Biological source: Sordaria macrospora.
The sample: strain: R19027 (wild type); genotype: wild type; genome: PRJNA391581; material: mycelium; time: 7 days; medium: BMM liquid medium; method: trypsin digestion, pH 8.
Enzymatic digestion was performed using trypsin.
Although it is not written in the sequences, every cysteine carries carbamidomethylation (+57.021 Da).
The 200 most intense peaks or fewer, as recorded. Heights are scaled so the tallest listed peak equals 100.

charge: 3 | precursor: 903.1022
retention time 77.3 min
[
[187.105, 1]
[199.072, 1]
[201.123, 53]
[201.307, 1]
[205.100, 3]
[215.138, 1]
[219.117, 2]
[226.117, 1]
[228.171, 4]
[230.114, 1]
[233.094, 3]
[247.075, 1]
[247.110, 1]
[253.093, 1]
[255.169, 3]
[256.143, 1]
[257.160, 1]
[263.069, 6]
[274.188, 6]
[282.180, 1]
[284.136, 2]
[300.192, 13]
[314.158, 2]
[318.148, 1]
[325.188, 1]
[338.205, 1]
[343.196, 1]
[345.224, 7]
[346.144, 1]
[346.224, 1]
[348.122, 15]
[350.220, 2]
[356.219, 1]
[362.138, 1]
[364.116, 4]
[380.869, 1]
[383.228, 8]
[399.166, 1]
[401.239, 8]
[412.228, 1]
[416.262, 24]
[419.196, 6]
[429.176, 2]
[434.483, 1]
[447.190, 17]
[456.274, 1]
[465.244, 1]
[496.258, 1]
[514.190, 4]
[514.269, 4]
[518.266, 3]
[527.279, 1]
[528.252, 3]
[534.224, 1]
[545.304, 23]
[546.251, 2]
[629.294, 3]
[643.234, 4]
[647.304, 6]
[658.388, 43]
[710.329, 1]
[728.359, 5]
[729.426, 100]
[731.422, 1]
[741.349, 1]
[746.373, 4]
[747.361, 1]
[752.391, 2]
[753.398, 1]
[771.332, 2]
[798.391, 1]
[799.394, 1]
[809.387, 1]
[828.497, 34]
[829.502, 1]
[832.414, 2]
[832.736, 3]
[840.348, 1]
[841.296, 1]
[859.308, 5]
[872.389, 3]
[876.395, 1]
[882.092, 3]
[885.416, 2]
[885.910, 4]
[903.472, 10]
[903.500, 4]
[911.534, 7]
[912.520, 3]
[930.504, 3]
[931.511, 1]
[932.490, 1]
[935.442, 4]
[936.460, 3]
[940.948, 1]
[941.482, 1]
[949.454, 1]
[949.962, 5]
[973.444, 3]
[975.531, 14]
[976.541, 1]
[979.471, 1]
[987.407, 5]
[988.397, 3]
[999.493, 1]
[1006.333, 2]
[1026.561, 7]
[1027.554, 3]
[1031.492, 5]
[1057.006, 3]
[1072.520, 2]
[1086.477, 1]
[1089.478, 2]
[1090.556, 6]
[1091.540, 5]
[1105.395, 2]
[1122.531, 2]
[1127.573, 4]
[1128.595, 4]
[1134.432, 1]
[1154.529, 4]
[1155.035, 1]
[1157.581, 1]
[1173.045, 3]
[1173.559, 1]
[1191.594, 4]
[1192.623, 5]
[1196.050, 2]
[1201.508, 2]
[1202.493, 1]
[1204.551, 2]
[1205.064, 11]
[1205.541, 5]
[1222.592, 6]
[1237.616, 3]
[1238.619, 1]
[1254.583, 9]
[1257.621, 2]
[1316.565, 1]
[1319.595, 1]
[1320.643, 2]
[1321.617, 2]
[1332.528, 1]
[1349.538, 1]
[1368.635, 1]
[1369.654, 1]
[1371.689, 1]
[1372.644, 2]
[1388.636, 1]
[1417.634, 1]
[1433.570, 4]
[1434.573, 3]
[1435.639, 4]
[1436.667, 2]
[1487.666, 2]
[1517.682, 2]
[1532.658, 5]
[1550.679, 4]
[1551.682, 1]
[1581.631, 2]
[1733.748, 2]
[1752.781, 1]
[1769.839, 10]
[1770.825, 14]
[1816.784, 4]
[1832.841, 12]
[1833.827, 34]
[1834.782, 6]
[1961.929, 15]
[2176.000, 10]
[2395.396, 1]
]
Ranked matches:
#1 SIVTMDVKPWDDETDM(ox)VALEAAVR: high, 99%
Modified residues: oxidation on M16
Monoisotopic mass: 2706.2881 Da
Explained intensity: 64%
Cleavages seen: 18 of 23
Organism: Sordaria macrospora
Stretches of unproven order: S1-I2, P9-D12, V23-R24
Fragment ions: {"274.19": "y2", "345.22": "y3", "416.26": "y4", "545.30": "y5", "658.39": "y6", "729.43": "y7", "828.50": "y8", "975.53": "y9", "1090.56": "y10", "1191.59": "y11", "1320.64": "y12", "1833.83": "y16", "1961.93": "y17", "2176.00": "y19", "1204.55": "y21^2+", "201.12": "b2", "300.19": "b3", "401.24": "b4", "647.30": "b6", "746.37": "b7", "257.16": "y2-NH3", "911.53": "y9-CH4SO", "1026.56": "y10-CH4SO", "1769.84": "y16-CH4SO", "1816.78": "y16-NH3", "1196.05": "y21-NH3^2+", "282.18": "b3-H2O", "383.23": "b4-H2O", "514.27": "b5-H2O", "629.29": "b6-H2O", "728.36": "b7-H2O", "1173.05": "b21-H2O^2+", "205.10": "TM-CO internal", "219.12": "M(ox)V-CO internal", "228.17": "VK internal", "233.09": "TM internal", "247.08": "MD internal", "247.11": "M(ox)V internal", "263.07": "DM(ox) internal", "318.15": "M(ox)VA internal", "343.20": "DVK internal", "346.14": "MDV internal", "348.12": "TMD internal", "362.14": "DM(ox)V internal", "364.12": "TDM(ox) internal", "399.17": "PWD internal", "447.19": "VTMD internal", "514.19": "PWDD internal", "643.23": "PWDDE internal", "346.22": "y3 iso1", "829.50": "y8 iso1", "976.54": "y9 iso1"}